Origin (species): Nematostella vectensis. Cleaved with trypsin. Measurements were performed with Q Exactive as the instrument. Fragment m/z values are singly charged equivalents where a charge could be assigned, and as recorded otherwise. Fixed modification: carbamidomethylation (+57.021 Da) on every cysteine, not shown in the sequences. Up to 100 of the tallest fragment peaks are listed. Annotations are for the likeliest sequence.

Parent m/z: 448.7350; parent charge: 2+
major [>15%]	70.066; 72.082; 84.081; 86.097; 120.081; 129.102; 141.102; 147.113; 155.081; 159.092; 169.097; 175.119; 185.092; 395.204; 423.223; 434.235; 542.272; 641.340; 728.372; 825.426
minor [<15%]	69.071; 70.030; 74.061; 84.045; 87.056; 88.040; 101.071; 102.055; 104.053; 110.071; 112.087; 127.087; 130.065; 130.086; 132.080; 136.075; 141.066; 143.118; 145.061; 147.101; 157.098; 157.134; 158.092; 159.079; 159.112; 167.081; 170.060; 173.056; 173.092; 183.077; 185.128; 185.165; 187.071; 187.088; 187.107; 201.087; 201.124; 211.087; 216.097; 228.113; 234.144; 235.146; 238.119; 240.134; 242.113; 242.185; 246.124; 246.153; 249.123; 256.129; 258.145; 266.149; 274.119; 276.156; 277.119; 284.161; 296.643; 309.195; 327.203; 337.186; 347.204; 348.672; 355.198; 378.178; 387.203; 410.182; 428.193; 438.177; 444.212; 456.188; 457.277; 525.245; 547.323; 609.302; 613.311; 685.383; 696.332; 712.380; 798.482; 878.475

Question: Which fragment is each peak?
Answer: imm P 70.07 | y7 825.43 | a2 141.10 | y4 542.27 | y6 728.37 | b2 169.10 | imm V 72.08 | y5 641.34 | y1 175.12 | imm F 120.08 | int. PS 185.09 | y3 395.20 | int. SV 187.11 | int. SV-CO 159.11 | imm Y 136.08 | int. PS-CO 157.10 | int. PSV-H2O 266.15 | b3 256.13 | b3-H2O 238.12 | int. PSV 284.16 | b4-H2O 337.19 | int. PS-H2O 167.08 | y4-NH3 525.25 | imm R-NH3 112.09 | y1-NH3 158.09 | a4 327.20 | b4 355.20 | y3-NH3 378.18

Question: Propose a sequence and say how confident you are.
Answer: APSVFGYR
Probability: 99%

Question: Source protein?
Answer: Orn/DAP/Arg decarboxylase 2 N-terminal domain-containing protein (NEMVEDRAFT_v1g237274, A7SHW6), residues 409 to 416.

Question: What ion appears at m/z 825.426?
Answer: m/z 825.426 corresponds to y7, i.e. the last 7 residues (PSVFGYR), charge 1+.

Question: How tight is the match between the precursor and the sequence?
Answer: Calc. m/z 448.7349, error +0.3 ppm.

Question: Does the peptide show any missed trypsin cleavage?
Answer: No.